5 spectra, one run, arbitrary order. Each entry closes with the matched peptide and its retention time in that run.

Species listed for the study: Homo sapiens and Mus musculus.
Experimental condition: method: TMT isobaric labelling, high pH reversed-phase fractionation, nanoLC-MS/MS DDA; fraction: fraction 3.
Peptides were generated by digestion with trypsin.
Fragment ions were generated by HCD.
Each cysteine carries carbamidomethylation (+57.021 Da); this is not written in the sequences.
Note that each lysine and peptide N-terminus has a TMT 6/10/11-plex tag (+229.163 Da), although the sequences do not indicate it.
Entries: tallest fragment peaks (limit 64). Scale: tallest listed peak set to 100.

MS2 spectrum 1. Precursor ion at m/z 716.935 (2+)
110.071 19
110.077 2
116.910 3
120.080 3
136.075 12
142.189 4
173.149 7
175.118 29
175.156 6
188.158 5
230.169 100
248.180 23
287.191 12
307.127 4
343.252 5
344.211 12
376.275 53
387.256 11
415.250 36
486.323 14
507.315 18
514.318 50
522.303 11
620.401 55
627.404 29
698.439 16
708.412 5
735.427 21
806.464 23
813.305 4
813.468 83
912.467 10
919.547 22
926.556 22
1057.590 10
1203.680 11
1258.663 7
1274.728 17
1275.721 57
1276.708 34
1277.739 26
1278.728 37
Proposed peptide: GGAVLADIMK [99%]
Matched peaks:
- whole tag, 230.169
- b1+, 287.191
- b2+, 344.211
- y1+, 376.275
- a3+, 387.256
- b3+, 415.250
- a4+, 486.323
- y2+, 507.315
- b4+, 514.318
- y3+, 620.401
- b5+, 627.404
- b6+, 698.439
- y4+, 735.427
- y5+, 806.464
- b7+, 813.468
- y6+, 919.547
- b8+, 926.556
- b9+, 1057.590
Eluted at 74.4 min

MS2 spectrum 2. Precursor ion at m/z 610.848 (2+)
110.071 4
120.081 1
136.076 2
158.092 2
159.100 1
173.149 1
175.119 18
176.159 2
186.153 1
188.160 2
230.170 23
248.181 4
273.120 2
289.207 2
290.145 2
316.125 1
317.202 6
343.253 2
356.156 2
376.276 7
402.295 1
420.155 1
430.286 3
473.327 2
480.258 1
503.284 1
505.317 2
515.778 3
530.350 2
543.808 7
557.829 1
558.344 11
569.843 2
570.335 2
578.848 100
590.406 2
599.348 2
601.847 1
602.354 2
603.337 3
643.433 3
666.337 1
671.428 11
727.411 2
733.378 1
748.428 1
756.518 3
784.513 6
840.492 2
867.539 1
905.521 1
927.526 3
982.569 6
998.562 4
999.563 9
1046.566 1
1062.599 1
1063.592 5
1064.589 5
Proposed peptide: SLQLLM[+15.9949]DR [95%]
Matched peaks:
- y1-NH3+, 158.092
- y1+, 175.119
- whole tag, 230.170
- y2-NH3+, 273.120
- a1+, 289.207
- y2+, 290.145
- b1+, 317.202
- a2+, 402.295
- y3-NH3+, 420.155
- b2+, 430.286
- a3+, 530.350
- b3+, 558.344
- parent-CH4SO++, 578.848
- y5-CH4SO+, 599.348
- parent-H2O++, 601.847
- parent-H2O++ iso1, 602.354
- a4+, 643.433
- b4+, 671.428
- y6-CH4SO+, 727.411
- a5+, 756.518
- b5+, 784.513
- y7-CH4SO+, 840.492
- b7-CH4SO+, 982.569
- b7+, 1046.566
Eluted at 54.5 min

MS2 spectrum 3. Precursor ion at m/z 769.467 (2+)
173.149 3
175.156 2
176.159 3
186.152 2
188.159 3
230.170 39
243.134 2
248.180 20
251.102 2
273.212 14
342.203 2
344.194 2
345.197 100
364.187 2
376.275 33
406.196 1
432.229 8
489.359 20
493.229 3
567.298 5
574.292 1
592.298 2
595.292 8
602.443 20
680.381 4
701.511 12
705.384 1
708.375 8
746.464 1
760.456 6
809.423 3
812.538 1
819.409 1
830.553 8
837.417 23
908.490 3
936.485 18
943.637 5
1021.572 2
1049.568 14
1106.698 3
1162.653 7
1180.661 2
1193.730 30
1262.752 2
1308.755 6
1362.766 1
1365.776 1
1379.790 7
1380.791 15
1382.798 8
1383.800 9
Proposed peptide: N[+0.9840]SYLEVLLK [99%]
Matched peaks:
- whole tag, 230.170
- internal LE, 243.134
- internal SY, 251.102
- internal LEV, 342.203
- b1+, 345.197
- internal SYL, 364.187
- y1+, 376.275
- internal YLE, 406.196
- b2+, 432.229
- y2+, 489.359
- internal SYLE, 493.229
- a3+, 567.298
- b3+, 595.292
- y3+, 602.443
- a4+, 680.381
- y4+, 701.511
- b4+, 708.375
- parent-H2O++, 760.456
- a5+, 809.423
- y5-H2O+, 812.538
- b5-H2O+, 819.409
- y5+, 830.553
- b5+, 837.417
- a6+, 908.490
- b6+, 936.485
- y6+, 943.637
- a7+, 1021.572
- b7+, 1049.568
- y7+, 1106.698
- b8+, 1162.653
- y8+, 1193.730
Eluted at 86.2 min

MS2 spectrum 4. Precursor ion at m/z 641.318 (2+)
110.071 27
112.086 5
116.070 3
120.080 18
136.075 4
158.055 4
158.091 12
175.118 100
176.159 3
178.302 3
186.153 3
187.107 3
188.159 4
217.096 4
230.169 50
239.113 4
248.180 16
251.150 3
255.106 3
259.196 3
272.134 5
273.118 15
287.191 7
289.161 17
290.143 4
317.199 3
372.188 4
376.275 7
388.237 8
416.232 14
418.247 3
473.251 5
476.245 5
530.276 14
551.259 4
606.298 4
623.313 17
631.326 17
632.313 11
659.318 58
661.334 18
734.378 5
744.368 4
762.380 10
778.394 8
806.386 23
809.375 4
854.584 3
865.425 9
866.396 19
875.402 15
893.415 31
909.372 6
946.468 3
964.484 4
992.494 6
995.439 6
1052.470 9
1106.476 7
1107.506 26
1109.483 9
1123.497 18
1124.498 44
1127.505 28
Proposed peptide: GEGGEFSVDR [99%]
Matched peaks:
- immonium R-NH3, 112.086
- immonium F, 120.080
- y1-NH3+, 158.091
- y1+, 175.118
- internal SV, 187.107
- whole tag, 230.169
- a1+, 259.196
- y2-H2O+, 272.134
- y2-NH3+, 273.118
- b1+, 287.191
- y2+, 290.143
- y3-NH3+, 372.188
- a2+, 388.237
- b2+, 416.232
- b3+, 473.251
- y4+, 476.245
- b4+, 530.276
- y5+, 623.313
- a5+, 631.326
- parent-H2O++, 632.313
- b5+, 659.318
- a6+, 778.394
- b6+, 806.386
- y7+, 809.375
- a7+, 865.425
- y8+, 866.396
- b7-H2O+, 875.402
- b7+, 893.415
- a8+, 964.484
- b8+, 992.494
- y9+, 995.439
- b9+, 1107.506
Eluted at 31.1 min

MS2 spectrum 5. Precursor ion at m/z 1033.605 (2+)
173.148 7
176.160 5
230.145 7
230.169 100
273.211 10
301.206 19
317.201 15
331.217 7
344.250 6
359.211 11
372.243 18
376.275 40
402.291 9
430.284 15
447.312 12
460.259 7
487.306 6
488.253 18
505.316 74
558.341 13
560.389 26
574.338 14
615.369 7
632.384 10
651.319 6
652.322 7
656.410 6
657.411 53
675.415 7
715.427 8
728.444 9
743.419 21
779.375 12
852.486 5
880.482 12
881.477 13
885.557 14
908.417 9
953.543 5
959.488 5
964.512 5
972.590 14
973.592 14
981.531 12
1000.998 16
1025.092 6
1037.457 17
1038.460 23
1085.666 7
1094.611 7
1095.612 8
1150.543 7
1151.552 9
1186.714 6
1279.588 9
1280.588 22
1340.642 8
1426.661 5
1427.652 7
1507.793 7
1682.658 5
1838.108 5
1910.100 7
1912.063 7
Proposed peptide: SIQGQHTISPLDLAK [99%]
Matched peaks:
- whole tag, 230.169
- b1+, 317.201
- y1+, 376.275
- a2+, 402.291
- b2+, 430.284
- y2+, 447.312
- b3+, 558.341
- y3+, 560.389
- b4+, 615.369
- y4-H2O+, 657.411
- y4+, 675.415
- a5+, 715.427
- b5+, 743.419
- a6+, 852.486
- b6+, 880.482
- y6+, 885.557
- b7-NH3+, 964.512
- y7+, 972.590
- y7+ iso1, 973.592
- b7+, 981.531
- parent-NH3++, 1025.092
- y8+, 1085.666
- b8+, 1094.611
- b8+ iso1, 1095.612
- y9+, 1186.714
Eluted at 62.1 min